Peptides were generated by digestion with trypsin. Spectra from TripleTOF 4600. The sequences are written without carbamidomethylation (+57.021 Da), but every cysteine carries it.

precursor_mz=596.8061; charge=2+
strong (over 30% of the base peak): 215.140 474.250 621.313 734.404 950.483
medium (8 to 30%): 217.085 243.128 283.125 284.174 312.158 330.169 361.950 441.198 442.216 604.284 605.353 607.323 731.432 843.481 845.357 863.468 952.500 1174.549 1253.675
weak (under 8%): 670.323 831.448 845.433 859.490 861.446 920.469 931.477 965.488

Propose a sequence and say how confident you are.
  ELSELFGNQR [near certain]

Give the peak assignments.
y4 at 474.250 | y5 at 621.313 | y6 at 734.404 | y8 at 950.483 | b3 at 330.169 | y5-NH3 at 604.284 | y7-H2O at 845.433 | b3-H2O at 312.158 | b4-H2O at 441.198 | a2 at 215.140 | int(SE) at 217.085

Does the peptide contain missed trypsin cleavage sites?
Missed cleavages: none.

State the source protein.
Peroxiredoxin-5 (XELAEV_18022201mg, A0A974HNH0), residues 170 to 179; the same sequence is also encoded elsewhere (other genes: 2).